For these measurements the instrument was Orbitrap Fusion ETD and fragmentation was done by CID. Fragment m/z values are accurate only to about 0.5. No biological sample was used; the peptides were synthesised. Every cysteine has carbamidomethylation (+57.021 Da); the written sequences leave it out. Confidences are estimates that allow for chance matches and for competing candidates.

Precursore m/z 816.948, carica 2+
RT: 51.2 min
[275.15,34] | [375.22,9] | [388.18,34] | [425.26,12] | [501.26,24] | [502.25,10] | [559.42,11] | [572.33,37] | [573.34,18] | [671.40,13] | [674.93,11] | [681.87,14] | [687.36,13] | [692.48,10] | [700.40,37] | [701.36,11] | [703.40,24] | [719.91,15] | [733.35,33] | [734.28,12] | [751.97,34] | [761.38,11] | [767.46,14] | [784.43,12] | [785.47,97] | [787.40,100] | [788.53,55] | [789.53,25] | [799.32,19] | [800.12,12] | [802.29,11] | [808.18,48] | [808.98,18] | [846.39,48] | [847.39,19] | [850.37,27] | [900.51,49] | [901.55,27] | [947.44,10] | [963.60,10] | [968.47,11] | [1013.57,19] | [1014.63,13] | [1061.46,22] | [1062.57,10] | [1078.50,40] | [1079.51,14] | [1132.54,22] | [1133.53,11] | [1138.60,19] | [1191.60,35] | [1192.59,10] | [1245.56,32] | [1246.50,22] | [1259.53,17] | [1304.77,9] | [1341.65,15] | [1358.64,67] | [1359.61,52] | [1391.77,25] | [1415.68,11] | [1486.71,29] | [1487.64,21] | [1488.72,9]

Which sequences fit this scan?
VFEDELLSQALLGAK
ID confidence: 99%

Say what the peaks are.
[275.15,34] [y3] | [375.22,9] [?] | [388.18,34] [y4] | [425.26,12] [?] | [501.26,24] [y5] | [502.25,10] [y5+i] | [559.42,11] [?] | [572.33,37] [y6] | [573.34,18] [y6+i] | [671.40,13] [?] | [674.93,11] [?] | [681.87,14] [?] | [687.36,13] [?] | [692.48,10] [?] | [700.40,37] [y7] | [701.36,11] [y7+i] | [703.40,24] [?] | [719.91,15] [?] | [733.35,33] [b6] | [734.28,12] [b6+i] | [751.97,34] [?] | [761.38,11] [?] | [767.46,14] [y14^2] | [784.43,12] [?] | [785.47,97] [?] | [787.40,100] [y8] | [788.53,55] [y8+i] | [789.53,25] [?] | [799.32,19] [?] | [800.12,12] [?] | [802.29,11] [?] | [808.18,48] [prec-H2O^2] | [808.98,18] [?] | [846.39,48] [b7] | [847.39,19] [b7+i] | [850.37,27] [?] | [900.51,49] [y9] | [901.55,27] [y9+i] | [947.44,10] [?] | [963.60,10] [?] | [968.47,11] [?] | [1013.57,19] [y10] | [1014.63,13] [y10+i] | [1061.46,22] [b9] | [1062.57,10] [b9+i] | [1078.50,40] [?] | [1079.51,14] [?] | [1132.54,22] [b10] | [1133.53,11] [b10+i] | [1138.60,19] [?] | [1191.60,35] [?] | [1192.59,10] [?] | [1245.56,32] [b11] | [1246.50,22] [b11+i] | [1259.53,17] [?] | [1304.77,9] [?] | [1341.65,15] [b12-NH3] | [1358.64,67] [b12] | [1359.61,52] [b12+i] | [1391.77,25] [?] | [1415.68,11] [b13] | [1486.71,29] [b14] | [1487.64,21] [b14+i] | [1488.72,9] [?]

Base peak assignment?
The peak at m/z 787.40 belongs to y8, i.e. the last 8 residues (SQALLGAK), charge 1+.